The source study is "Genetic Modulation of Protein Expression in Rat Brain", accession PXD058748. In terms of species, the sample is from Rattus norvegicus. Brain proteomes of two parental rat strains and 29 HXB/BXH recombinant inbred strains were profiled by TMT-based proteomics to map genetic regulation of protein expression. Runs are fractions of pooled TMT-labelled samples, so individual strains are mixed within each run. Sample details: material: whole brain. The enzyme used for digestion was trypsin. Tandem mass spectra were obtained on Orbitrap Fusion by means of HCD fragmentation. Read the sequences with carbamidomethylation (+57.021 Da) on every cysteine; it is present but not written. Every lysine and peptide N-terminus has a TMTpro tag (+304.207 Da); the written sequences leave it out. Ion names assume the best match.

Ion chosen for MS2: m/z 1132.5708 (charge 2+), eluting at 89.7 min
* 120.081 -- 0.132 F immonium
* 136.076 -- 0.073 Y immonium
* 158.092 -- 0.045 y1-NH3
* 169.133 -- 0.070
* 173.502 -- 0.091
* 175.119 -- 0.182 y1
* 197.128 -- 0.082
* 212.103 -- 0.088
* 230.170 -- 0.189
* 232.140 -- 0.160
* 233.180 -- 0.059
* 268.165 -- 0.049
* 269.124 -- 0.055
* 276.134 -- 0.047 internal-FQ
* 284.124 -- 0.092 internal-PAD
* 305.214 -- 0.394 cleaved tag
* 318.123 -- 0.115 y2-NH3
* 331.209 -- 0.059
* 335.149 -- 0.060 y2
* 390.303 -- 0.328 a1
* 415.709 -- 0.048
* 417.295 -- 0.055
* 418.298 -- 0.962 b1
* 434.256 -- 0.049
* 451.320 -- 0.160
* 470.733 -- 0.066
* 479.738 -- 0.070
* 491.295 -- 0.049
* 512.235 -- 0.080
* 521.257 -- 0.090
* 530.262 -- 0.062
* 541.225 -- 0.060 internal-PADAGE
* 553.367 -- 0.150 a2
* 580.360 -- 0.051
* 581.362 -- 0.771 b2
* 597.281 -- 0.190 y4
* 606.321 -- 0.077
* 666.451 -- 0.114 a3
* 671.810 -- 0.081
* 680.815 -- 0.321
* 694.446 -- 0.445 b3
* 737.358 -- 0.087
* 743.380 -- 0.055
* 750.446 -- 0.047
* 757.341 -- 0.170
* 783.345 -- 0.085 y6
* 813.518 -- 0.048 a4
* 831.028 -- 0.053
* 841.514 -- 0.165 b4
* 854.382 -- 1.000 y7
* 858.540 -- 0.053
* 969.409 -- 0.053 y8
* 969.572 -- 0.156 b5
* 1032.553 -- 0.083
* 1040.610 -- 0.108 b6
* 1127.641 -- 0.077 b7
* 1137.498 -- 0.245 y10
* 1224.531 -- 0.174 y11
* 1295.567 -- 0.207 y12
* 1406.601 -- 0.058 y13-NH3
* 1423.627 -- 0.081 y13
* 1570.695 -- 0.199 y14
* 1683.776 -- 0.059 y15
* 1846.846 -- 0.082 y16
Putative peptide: LYIFQASPADAGEYVCR - near certain, 99%
Modified residues: only the fixed ones; Elemental formula: C96[13C]7H155N23[15N]2O30S; Calculated mass: 2263.1268 Da; Precursor error: +0.1 ppm; Matched intensity: 72%; Cleavages seen: 13 of 16; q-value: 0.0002; Protein match: Heparan sulfate proteoglycan 2 (Hspg2, F1LTJ5); Protein positions: 2312-2328; Order not fixed by the main ion series: P8-A9, G12-E13, Y14-V15